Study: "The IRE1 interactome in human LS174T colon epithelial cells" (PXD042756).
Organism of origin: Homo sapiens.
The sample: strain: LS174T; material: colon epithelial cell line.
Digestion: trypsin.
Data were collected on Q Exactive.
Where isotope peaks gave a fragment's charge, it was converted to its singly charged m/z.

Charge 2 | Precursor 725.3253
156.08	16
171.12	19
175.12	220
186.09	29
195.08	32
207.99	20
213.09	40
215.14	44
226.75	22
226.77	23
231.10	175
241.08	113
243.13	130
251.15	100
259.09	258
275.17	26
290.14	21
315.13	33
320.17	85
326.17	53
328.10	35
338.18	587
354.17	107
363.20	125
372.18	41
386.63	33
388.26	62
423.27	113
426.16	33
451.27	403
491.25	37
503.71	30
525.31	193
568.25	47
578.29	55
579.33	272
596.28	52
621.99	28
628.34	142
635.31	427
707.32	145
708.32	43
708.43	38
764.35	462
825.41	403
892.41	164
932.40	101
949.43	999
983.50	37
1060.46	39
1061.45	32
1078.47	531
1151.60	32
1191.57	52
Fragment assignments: 175.12 is y1, 186.09 is internal-GQ, 215.14 is internal-EL-CO, 231.10 is a2, 241.08 is b2-H2O, 243.13 is internal-EL, 259.09 is b2, 315.13 is internal-EGQ, 354.17 is b3-H2O, 363.20 is y3, 372.18 is b3, 491.25 is y4, 578.29 is y5, 596.28 is y11++, 635.31 is y6, 764.35 is y7, 892.41 is y8, 932.40 is y9-NH3, 949.43 is y9, 1060.46 is y10-H2O, 1061.45 is y10-NH3, 1078.47 is y10, 1191.57 is y11
First choice: EELEGQEGSQSTR
Conf.: 0.99
Runners-up: none
Mods: none | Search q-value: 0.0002 | Taxon: Homo sapiens | Measured neutral mass: 1448.636 Da